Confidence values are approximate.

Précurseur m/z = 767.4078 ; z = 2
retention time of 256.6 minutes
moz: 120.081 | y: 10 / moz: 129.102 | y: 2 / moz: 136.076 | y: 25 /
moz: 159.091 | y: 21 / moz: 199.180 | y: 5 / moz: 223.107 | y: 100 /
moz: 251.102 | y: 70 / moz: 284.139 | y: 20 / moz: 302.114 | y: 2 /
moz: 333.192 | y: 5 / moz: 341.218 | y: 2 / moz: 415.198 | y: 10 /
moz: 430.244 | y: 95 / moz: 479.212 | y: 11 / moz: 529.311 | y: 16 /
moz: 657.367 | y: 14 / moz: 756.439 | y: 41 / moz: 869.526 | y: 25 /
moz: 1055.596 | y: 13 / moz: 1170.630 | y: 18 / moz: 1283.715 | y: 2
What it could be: {"SYLDWLVQVPWK": "possible", "SYIDWLVQVPWK": "possible"}
Interpreted peaks (first sequence): {"333.192": "y2+ +WK", "430.244": "y3+ +P", "529.311": "y4+ +V", "657.367": "y5+ +Q", "756.439": "y6+ +V", "869.526": "y7+ +L", "1055.596": "y8+ +W", "1170.630": "y9+ +D", "1283.715": "y10+ +L", "251.102": "b2+ +SY", "479.212": "b4+ +LD", "129.102": "y1-H2O+", "223.107": "a2+", "284.139": "int. PW", "302.114": "int. DW", "341.218": "int. LVQ", "415.198": "int. LDW", "136.076": "Y immonium", "159.091": "W immonium"}

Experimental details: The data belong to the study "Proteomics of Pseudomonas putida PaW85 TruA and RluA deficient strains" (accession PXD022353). The biological source of the sample is Pseudomonas putida KT2440. Conditions of this sample: strain: PaW85 (KT2440 isogenic); material: whole cells; genotype: rluA deletion; medium: M9 glucose + casamino acids; time: mid-log phase. The protein sample was treated with trypsin for digestion. Data acquired on LTQ Orbitrap XL.